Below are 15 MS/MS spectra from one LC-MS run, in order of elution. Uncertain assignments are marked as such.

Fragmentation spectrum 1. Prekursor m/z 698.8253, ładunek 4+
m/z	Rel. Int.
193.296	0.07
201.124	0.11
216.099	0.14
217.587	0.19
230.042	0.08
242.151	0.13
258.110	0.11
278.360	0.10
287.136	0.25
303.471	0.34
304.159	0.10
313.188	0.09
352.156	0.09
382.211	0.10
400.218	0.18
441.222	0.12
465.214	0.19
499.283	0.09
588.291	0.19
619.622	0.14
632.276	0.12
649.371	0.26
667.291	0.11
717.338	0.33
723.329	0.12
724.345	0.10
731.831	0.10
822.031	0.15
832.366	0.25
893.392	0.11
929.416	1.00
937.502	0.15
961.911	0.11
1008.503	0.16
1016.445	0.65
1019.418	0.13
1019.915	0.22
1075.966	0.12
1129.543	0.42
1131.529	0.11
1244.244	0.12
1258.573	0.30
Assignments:
| m/z | ion |
|---|---|
| 304.159 | y(2) |
| 441.222 | y(3) |
| 588.291 | y(4) |
| 717.338 | y(5) |
| 832.366 | y(6) |
| 929.416 | y(7) |
| 465.214 | y(7) 2+ |
| 1016.445 | y(8) |
| 1129.543 | y(9) |
| 1258.573 | y(10) |
| 201.124 | b(2) |
| 400.218 | b(4) |
| 287.136 | y(2)-NH3 |
| 382.211 | b(4)-H2O |
| 216.099 | int SQ |
| 258.110 | int QE |
| 313.188 | int QAL |
Matches:
  LSQALQ(deam)LEHDMHQELSPDEFHER with an M+2 precursor	low, 45%
  LSQALQLEHDMHQ(deam)ELSPDEFHER with an M+2 precursor	very low, 30%
  LSQALQLEHDMHQELSPDEFHER with an M+3 precursor	very low, 15%
The extra dalton could be deamidation or an isotope peak.
Protein: Ubiquitin carboxyl-terminal hydrolase MINDY-3 homolog (mindy3, Q9VWN5)

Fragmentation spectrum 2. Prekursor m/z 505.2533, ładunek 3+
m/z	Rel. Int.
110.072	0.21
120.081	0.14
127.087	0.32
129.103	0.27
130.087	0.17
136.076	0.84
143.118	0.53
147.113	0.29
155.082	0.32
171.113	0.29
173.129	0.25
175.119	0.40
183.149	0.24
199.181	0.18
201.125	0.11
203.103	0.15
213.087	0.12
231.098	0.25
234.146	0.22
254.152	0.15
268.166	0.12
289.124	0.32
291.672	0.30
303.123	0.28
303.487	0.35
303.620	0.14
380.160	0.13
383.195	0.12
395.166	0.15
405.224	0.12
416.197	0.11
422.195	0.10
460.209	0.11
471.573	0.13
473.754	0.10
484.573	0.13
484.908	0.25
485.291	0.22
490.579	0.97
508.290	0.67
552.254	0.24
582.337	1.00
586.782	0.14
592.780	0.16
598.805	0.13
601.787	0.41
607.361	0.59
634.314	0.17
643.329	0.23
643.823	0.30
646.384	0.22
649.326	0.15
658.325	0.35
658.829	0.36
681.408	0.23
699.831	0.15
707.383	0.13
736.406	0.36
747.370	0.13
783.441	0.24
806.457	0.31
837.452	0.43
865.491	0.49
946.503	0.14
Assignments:
| m/z | ion |
|---|---|
| 147.113 | y(1) |
| 234.146 | y(2) |
| 646.384 | y(6) |
| 783.441 | y(7) |
| 946.503 | y(8) |
| 473.754 | y(8) 2+ |
| 598.805 | y(10) 2+ |
| 699.831 | y(12) 2+ |
| 201.125 | b(2) |
| 129.103 | y(1)-H2O |
| 130.087 | y(1)-NH3 |
| 460.209 | b(8)-H2O 2+ |
| 173.129 | a(2) |
| 110.072 | imm H |
| 136.076 | imm Y |
Matches:
  LSDSYYHADLLSK with an M+2 precursor	very high, 98%
Formula: C68H102N16O23

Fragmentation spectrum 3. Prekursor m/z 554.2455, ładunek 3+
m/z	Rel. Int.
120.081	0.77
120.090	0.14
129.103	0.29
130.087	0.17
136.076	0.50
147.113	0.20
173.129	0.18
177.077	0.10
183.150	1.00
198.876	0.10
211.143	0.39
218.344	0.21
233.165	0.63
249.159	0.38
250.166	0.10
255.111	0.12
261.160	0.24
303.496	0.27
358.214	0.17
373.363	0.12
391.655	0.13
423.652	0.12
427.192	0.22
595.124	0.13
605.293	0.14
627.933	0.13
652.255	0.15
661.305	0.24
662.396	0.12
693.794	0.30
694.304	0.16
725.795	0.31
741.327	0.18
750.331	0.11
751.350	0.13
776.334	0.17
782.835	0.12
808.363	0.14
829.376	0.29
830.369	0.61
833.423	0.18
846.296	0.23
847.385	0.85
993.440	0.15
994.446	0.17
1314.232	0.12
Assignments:
| m/z | ion |
|---|---|
| 147.113 | y(1) |
| 846.296 | y(7) |
| 423.652 | y(7) 2+ |
| 652.255 | y(12) 2+ |
| 725.795 | y(13) 2+ |
| 211.143 | b(2) |
| 358.214 | b(3) |
| 129.103 | y(1)-H2O |
| 130.087 | y(1)-NH3 |
| 391.655 | y(7)-CH4SO 2+ |
| 693.794 | y(13)-CH4SO 2+ |
| 183.150 | a(2) |
| 120.081 | imm F |
Matches:
  PIFLGTADPNSEM(ox)SK with a calcium ion in place of two protons (+37.947 Da) (unlocalised)	low, 40%
  other	low, 60%

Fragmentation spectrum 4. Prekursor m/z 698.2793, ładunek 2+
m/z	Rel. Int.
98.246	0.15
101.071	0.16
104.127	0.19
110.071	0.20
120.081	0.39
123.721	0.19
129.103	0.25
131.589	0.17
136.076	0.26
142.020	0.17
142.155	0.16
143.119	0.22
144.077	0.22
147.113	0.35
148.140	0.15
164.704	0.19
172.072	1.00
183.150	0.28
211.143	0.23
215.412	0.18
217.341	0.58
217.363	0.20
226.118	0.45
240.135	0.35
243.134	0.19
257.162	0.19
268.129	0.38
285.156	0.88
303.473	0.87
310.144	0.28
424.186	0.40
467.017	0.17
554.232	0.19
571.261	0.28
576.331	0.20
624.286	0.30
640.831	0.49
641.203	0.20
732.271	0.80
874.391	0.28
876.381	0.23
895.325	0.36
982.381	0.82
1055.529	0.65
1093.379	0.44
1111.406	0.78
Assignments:
| m/z | ion |
|---|---|
| 147.113 | y(1) |
| 310.144 | y(2) |
| 424.186 | y(3) |
| 571.261 | y(4) |
| 732.271 | y(5) |
| 895.325 | y(6) |
| 982.381 | y(7) |
| 1111.406 | y(8) |
| 172.072 | b(2) |
| 285.156 | b(3) |
| 129.103 | y(1)-H2O |
| 554.232 | y(4)-NH3 |
| 268.129 | b(3)-NH3 |
| 144.077 | a(2) |
| 257.162 | a(3) |
| 243.134 | int LE |
| 120.081 | imm F |
| 136.076 | imm Y |
Matches:
  NGLESYC[+58.0055]FNM[+31.9898]K	low, 40%
  other	low, 60%

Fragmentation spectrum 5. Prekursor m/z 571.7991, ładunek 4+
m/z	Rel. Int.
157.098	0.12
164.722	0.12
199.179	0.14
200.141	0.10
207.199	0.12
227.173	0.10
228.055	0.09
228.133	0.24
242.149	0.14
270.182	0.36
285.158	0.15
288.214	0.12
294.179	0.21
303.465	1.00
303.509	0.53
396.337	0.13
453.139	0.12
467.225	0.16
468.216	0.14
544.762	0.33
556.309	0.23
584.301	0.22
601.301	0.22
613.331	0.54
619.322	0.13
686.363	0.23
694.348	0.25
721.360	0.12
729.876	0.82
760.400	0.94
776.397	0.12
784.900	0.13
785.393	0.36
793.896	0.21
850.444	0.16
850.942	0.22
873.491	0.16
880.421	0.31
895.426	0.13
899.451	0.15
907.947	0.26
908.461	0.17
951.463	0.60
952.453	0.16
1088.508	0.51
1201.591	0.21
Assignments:
| m/z | ion |
|---|---|
| 294.179 | y(2) |
| 694.348 | y(5) |
| 880.421 | y(7) |
| 951.463 | y(8) |
| 1088.508 | y(9) |
| 544.762 | y(9) 2+ |
| 1201.591 | y(10) |
| 601.301 | y(10) 2+ |
| 686.363 | y(12) 2+ |
| 729.876 | y(13) 2+ |
| 793.896 | y(14) 2+ |
| 850.444 | y(15) 2+ |
| 907.947 | y(16) 2+ |
| 228.133 | b(2) |
| 285.158 | b(3) |
| 584.301 | b(6) |
| 467.225 | y(8)-H2O 2+ |
| 721.360 | y(13)-NH3 2+ |
| 784.900 | y(14)-H2O 2+ |
| 785.393 | y(14)-NH3 2+ |
| 899.451 | y(16)-NH3 2+ |
| 850.942 | b(17)-H2O 2+ |
| 200.141 | a(2) |
| 556.309 | a(6) |
| 199.179 | int IL-CO |
| 227.173 | int IL |
| 242.149 | int LQ |
Matches:
  VQGALDLQSGILHAADERDFK with an M+1 precursor	very high, 99%
Formula: C99H159N29O33; Protein: 26S proteasome non-ATPase regulatory subunit 11 (Rpn6, Q7KLV9)

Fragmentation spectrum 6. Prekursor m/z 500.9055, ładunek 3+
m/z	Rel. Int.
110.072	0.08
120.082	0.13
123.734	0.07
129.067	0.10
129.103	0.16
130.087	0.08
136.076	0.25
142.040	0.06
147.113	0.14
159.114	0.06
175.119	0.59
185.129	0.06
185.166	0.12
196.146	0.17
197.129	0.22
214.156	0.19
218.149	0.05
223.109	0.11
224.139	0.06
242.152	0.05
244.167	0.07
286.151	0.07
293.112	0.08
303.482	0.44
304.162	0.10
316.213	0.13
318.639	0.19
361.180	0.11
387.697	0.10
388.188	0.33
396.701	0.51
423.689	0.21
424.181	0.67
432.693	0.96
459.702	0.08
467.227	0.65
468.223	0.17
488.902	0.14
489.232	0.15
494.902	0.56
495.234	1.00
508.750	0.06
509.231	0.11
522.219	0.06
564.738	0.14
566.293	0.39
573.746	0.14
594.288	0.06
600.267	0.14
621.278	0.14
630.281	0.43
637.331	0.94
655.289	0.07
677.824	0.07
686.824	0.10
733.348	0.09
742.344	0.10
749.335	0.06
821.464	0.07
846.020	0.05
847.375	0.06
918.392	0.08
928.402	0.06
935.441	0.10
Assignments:
| m/z | ion |
|---|---|
| 175.119 | y(1) |
| 304.162 | y(2) |
| 467.227 | y(3) |
| 566.293 | y(4) |
| 637.331 | y(5) |
| 573.746 | y(9) 2+ |
| 630.281 | y(10) 2+ |
| 686.824 | y(11) 2+ |
| 242.152 | b(2) |
| 522.219 | b(4) |
| 286.151 | y(2)-H2O |
| 564.738 | y(9)-H2O 2+ |
| 621.278 | y(10)-H2O 2+ |
| 677.824 | y(11)-H2O 2+ |
| 224.139 | b(2)-H2O |
| 918.392 | b(8)-NH3 |
| 214.156 | a(2) |
| 494.902 | parent-H2O 3+ |
| 495.234 | parent-NH3 3+ |
| 293.112 | int YE |
| 136.076 | imm Y |
Matches:
  QILENLDAVYER plus a calcium ion in place of two protons (+37.947 Da), site not determined	high, 90%
Protein: Copia protein (GIP, P04146)

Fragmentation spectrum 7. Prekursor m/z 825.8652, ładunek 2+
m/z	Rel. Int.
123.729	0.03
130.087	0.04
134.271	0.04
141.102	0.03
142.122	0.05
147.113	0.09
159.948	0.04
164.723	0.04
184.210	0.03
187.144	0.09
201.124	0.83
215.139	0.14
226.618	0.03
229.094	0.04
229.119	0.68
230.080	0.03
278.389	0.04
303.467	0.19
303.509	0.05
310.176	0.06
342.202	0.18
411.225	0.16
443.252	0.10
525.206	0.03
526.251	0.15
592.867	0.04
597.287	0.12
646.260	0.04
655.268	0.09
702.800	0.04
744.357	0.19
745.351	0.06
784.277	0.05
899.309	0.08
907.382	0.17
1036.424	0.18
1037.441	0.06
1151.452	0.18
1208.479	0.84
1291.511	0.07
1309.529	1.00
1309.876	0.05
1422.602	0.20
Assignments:
| m/z | ion |
|---|---|
| 147.113 | y(1) |
| 310.176 | y(2) |
| 411.225 | y(3) |
| 526.251 | y(4) |
| 597.287 | y(5) |
| 744.357 | y(6) |
| 1036.424 | y(8) |
| 1151.452 | y(9) |
| 1208.479 | y(10) |
| 1309.529 | y(11) |
| 655.268 | y(11) 2+ |
| 1422.602 | y(12) |
| 229.119 | b(2) |
| 342.202 | b(3) |
| 443.252 | b(4) |
| 907.382 | b(8) |
| 130.087 | y(1)-NH3 |
| 1291.511 | y(11)-H2O |
| 646.260 | y(11)-H2O 2+ |
| 702.800 | y(12)-H2O 2+ |
| 201.124 | a(2) |
| 187.144 | int IT-CO |
| 215.139 | int IT |
Matches:
  DIITGDEM(diox)FADTYK	high, 90%
Formula: C71H107N15O28S

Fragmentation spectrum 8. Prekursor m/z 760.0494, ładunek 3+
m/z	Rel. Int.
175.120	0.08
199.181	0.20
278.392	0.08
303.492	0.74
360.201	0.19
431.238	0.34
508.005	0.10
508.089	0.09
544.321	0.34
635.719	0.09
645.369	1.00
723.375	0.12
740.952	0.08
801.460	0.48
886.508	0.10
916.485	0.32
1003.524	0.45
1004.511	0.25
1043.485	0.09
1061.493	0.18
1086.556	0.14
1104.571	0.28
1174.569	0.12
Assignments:
| m/z | ion |
|---|---|
| 175.120 | y(1) |
| 360.201 | y(3) |
| 431.238 | y(4) |
| 544.321 | y(5) |
| 645.369 | y(6) |
| 801.460 | y(8) |
| 916.485 | y(9) |
| 1003.524 | y(10) |
| 1104.571 | y(11) |
| 1061.493 | b(10) |
| 1174.569 | b(11) |
| 1086.556 | y(11)-H2O |
| 1043.485 | b(10)-H2O |
| 199.181 | a(2) |
Matches:
  LISGFDQQDGLTSN(deam)GVTLAGQR	high, 90%
Formula: C96H156N28O36; Protein: Profilin (chic, P25843)

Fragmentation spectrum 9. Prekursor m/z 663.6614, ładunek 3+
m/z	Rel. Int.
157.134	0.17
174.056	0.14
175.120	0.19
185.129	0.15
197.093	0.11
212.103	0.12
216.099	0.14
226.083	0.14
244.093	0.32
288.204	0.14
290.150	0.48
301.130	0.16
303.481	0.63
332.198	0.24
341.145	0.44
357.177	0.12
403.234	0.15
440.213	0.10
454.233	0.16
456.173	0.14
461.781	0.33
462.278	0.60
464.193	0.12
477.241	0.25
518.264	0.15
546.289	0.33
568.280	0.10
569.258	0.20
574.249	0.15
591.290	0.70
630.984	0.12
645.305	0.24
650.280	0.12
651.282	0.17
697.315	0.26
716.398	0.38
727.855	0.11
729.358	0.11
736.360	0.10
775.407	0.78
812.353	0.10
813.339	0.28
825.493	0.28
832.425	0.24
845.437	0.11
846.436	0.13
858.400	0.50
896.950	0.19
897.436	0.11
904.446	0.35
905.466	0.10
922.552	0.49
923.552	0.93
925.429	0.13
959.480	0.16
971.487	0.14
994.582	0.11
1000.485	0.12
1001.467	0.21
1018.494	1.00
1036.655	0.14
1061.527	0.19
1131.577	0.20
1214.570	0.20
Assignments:
| m/z | ion |
|---|---|
| 175.120 | y(1) |
| 477.241 | y(4) |
| 591.290 | y(5) |
| 775.407 | y(7) |
| 904.446 | y(8) |
| 1018.494 | y(9) |
| 1131.577 | y(10) |
| 736.360 | y(13) 2+ |
| 290.150 | b(2) |
| 403.234 | b(3) |
| 518.264 | b(4) |
| 729.358 | b(6) |
| 858.400 | b(7) |
| 971.487 | b(8) |
| 1214.570 | b(10) |
| 1000.485 | y(9)-H2O |
| 1001.467 | y(9)-NH3 |
| 727.855 | y(13)-NH3 2+ |
| 341.145 | int PNE |
| 357.177 | int NEI |
| 440.213 | int LDPN |
| 454.233 | int PNEI |
| 456.173 | int DPNE |
| 697.315 | int PNEINE |
Matches:
  VW(kyn)LDPNEINEIANTNSR	high, 90%
Formula: C84H133N25O31; Protein: Large ribosomal subunit protein eL19 (RpL19, P36241)

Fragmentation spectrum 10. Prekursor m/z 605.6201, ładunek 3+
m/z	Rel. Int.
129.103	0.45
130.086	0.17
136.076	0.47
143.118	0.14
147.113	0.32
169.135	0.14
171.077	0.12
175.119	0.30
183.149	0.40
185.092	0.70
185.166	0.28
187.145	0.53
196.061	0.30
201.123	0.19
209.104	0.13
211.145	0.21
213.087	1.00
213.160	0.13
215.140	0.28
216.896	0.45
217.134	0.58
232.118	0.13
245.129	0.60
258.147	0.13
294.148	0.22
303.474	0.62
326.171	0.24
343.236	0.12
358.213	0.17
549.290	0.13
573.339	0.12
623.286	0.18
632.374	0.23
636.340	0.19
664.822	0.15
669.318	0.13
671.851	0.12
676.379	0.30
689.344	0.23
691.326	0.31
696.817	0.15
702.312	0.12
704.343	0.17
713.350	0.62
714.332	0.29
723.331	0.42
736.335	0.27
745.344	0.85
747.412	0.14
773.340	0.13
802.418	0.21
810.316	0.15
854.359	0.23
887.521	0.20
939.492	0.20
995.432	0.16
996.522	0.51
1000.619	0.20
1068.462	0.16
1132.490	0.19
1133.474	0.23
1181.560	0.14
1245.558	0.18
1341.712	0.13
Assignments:
| m/z | ion |
|---|---|
| 147.113 | y(1) |
| 294.148 | y(2) |
| 636.340 | y(5) |
| 773.340 | y(6) |
| 1132.490 | y(9) |
| 1245.558 | y(10) |
| 623.286 | y(10) 2+ |
| 696.817 | y(11) 2+ |
| 745.344 | y(12) 2+ |
| 213.087 | b(2) |
| 326.171 | b(3) |
| 129.103 | y(1)-H2O |
| 130.086 | y(1)-NH3 |
| 343.236 | y(3)-CH4SO |
| 1181.560 | y(10)-CH4SO |
| 664.822 | y(11)-CH4SO 2+ |
| 713.350 | y(12)-CH4SO 2+ |
| 736.335 | y(12)-H2O 2+ |
| 185.092 | a(2) |
| 358.213 | int IPF |
Matches:
  DPIPFLTEEDQTLM(ox)K + a sodium ion in place of a proton (+21.982 Da) (site open)	high, 90%

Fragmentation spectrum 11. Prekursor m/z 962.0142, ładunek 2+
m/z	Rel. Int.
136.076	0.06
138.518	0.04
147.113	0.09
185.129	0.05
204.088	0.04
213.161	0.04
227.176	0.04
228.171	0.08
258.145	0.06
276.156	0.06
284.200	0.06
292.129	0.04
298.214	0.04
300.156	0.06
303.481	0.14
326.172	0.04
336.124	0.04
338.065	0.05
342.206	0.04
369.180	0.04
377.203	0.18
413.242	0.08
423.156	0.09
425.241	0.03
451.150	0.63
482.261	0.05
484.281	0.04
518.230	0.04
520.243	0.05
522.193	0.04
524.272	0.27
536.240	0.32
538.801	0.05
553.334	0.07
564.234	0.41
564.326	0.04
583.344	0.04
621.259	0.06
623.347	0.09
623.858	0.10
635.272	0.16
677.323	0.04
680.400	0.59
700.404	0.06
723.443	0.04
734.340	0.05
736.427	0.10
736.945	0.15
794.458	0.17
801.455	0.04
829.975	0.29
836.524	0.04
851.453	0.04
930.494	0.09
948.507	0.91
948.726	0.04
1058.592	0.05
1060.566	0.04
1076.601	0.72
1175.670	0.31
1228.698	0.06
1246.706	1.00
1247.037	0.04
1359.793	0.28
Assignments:
| m/z | ion |
|---|---|
| 147.113 | y(1) |
| 276.156 | y(2) |
| 377.203 | y(3) |
| 524.272 | y(4) |
| 623.347 | y(5) |
| 736.427 | y(6) |
| 851.453 | y(7) |
| 948.507 | y(8) |
| 1076.601 | y(9) |
| 538.801 | y(9) 2+ |
| 1175.670 | y(10) |
| 1246.706 | y(11) |
| 623.858 | y(11) 2+ |
| 1359.793 | y(12) |
| 680.400 | y(12) 2+ |
| 736.945 | y(13) 2+ |
| 794.458 | y(14) 2+ |
| 829.975 | y(15) 2+ |
| 336.124 | b(3) |
| 451.150 | b(4) |
| 564.234 | b(5) |
| 677.323 | b(6) |
| 258.145 | y(2)-H2O |
| 930.494 | y(8)-H2O |
| 1058.592 | y(9)-H2O |
| 1228.698 | y(11)-H2O |
| 423.156 | a(4) |
| 536.240 | a(5) |
| 185.129 | int IA |
| 213.161 | int LV |
| 227.176 | int II |
| 228.171 | int VK |
| 284.200 | int IAV |
| 298.214 | int IIA |
| 300.156 | int ADI |
| 326.172 | int PDL |
| 338.065 | int C[+47.9847]AD |
| 342.206 | int DII |
| 413.242 | int ADII |
| 425.241 | int PDLV |
Matches:
  IC[+47.9847]ADIIAVKPDLVFTEK	low, 40%
  other	low, 60%

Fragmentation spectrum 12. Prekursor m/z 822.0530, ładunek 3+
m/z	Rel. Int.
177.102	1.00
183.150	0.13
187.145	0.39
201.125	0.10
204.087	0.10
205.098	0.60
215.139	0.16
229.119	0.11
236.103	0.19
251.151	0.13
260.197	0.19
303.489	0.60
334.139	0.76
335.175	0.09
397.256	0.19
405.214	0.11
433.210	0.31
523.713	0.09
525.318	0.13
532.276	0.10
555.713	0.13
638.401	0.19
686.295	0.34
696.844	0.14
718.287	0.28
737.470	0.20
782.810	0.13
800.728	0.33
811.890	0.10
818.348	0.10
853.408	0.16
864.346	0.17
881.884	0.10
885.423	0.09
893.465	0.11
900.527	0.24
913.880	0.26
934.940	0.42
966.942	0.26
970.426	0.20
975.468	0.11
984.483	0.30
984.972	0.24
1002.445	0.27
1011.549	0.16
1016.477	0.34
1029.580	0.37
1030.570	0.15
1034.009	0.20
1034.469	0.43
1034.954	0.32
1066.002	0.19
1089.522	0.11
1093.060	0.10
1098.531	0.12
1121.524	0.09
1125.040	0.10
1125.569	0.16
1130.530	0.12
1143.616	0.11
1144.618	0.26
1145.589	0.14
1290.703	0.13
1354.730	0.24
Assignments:
| m/z | ion |
|---|---|
| 260.197 | y(2) |
| 397.256 | y(3) |
| 525.318 | y(4) |
| 638.401 | y(5) |
| 737.470 | y(6) |
| 900.527 | y(7) |
| 1029.580 | y(8) |
| 1144.618 | y(9) |
| 1354.730 | y(11) |
| 811.890 | y(13) 2+ |
| 885.423 | y(14) 2+ |
| 966.942 | y(15) 2+ |
| 1016.477 | y(16) 2+ |
| 1066.002 | y(17) 2+ |
| 1130.530 | y(18) 2+ |
| 205.098 | b(2) |
| 334.139 | b(3) |
| 433.210 | b(4) |
| 532.276 | b(5) |
| 1011.549 | y(8)-H2O |
| 853.408 | y(14)-CH4SO 2+ |
| 934.940 | y(15)-CH4SO 2+ |
| 984.483 | y(16)-CH4SO 2+ |
| 1034.009 | y(17)-CH4SO 2+ |
| 1098.531 | y(18)-CH4SO 2+ |
| 1121.524 | y(18)-H2O 2+ |
| 177.102 | a(2) |
| 405.214 | a(4) |
| 201.125 | int EV-CO |
| 229.119 | int EV |
| 251.151 | int HL |
Matches:
  GFEVVYM(ox)TEPIDEYVIQHLK, carrying a calcium ion in place of two protons (+37.947 Da) at an undetermined site	high, 90%
Protein: Heat shock protein 83 (Hsp83, P02828)

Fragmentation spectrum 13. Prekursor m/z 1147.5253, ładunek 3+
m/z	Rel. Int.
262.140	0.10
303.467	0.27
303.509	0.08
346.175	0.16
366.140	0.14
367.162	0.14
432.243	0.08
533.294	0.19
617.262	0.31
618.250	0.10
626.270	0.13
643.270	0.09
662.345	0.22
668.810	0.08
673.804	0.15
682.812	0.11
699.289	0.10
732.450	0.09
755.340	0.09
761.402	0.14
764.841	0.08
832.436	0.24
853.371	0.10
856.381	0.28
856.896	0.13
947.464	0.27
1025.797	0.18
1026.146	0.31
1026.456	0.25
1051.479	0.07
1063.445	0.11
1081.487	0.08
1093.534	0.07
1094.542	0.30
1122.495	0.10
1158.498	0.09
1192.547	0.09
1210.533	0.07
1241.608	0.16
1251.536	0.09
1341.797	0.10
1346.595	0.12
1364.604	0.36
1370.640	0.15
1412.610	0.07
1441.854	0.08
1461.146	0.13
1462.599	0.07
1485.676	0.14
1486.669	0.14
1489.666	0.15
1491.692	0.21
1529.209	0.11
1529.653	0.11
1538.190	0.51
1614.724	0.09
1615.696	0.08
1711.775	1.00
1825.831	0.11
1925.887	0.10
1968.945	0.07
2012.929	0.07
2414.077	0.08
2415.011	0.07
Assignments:
| m/z | ion |
|---|---|
| 262.140 | y(2) |
| 432.243 | y(4) |
| 533.294 | y(5) |
| 662.345 | y(6) |
| 761.402 | y(7) |
| 832.436 | y(8) |
| 947.464 | y(9) |
| 1094.542 | y(10) |
| 1241.608 | y(11) |
| 1370.640 | y(12) |
| 1485.676 | y(13) |
| 1711.775 | y(15) |
| 856.381 | y(15) 2+ |
| 1925.887 | y(17) |
| 2012.929 | y(18) |
| 1412.610 | y(25) 2+ |
| 1461.146 | y(26) 2+ |
| 1489.666 | y(27) 2+ |
| 1538.190 | y(28) 2+ |
| 1025.797 | y(28) 3+ |
| 1614.724 | b(15) |
| 1346.595 | y(24)-NH3 2+ |
| 1529.209 | y(28)-H2O 2+ |
| 1529.653 | y(28)-NH3 2+ |
| 346.175 | b(3)-H2O |
| 367.162 | int PGPD |
| 643.270 | int PGPDFE |
| 1486.669 | y(13) M+1 |
Matches:
  LSYPGPDFEEGPHSTLPEDEFFDAVETGLDK with an M+2 precursor	very high, 99%
Formula: C155H220N34O55; Protein: Ceramide transfer protein (cert, Q9Y128)

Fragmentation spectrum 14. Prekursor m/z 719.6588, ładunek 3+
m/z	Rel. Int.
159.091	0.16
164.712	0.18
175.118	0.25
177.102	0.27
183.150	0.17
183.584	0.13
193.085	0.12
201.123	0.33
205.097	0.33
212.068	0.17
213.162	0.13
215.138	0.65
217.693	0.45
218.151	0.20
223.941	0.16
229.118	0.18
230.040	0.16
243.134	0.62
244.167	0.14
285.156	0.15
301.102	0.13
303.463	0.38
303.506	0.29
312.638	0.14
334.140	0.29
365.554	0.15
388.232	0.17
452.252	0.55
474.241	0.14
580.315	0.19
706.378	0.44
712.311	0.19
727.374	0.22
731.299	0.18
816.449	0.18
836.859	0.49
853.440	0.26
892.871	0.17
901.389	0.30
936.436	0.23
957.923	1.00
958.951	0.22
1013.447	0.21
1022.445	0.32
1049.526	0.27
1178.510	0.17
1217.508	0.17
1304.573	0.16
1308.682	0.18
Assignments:
| m/z | ion |
|---|---|
| 175.118 | y(1) |
| 706.378 | y(6) |
| 853.440 | y(7) |
| 836.859 | y(14) 2+ |
| 901.389 | y(15) 2+ |
| 957.923 | y(16) 2+ |
| 1022.445 | y(17) 2+ |
| 243.134 | b(2) |
| 892.871 | y(15)-NH3 2+ |
| 1013.447 | y(17)-H2O 2+ |
| 215.138 | a(2) |
Matches:
  IEIESFFEGDDFSETLTR + a sodium ion in place of a proton (+21.982 Da) (site open)	low, 40%
  other	low, 60%

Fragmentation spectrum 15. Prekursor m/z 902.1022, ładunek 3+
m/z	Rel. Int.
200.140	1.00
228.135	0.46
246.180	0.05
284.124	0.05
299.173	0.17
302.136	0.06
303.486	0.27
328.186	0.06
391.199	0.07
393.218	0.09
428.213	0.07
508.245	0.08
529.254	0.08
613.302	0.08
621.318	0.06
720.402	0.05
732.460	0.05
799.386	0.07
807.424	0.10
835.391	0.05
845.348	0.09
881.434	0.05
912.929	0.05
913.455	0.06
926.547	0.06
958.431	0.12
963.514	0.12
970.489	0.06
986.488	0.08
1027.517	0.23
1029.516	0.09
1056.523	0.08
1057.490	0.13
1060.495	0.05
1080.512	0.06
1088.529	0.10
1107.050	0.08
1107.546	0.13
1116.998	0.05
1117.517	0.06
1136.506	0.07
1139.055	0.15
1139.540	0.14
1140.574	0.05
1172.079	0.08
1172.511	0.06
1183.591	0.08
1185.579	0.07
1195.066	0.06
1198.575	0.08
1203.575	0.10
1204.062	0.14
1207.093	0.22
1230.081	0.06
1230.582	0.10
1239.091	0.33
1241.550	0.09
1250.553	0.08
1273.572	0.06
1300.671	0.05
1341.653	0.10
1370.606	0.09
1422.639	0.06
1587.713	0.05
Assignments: no ion series assigned
Matches: unknown

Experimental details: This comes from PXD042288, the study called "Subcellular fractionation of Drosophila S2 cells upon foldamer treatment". The sample was obtained from Drosophila melanogaster. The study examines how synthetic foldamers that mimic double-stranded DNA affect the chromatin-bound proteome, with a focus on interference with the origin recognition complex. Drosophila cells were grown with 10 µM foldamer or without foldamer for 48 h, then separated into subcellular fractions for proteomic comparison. Cells were separated with a subcellular protein fractionation kit with an adapted MNase step, then digested by iST with SP3. Peptides were run on nanoLC C18 with a 50-min gradient and DDA on a Q Exactive HF or Orbitrap Exploris 480. Experimental condition: material: cultured cells; medium: Schneider's Drosophila medium; time: 48 h. The proteins underwent trypsin digestion. Acquisition: HCD on Q Exactive HF.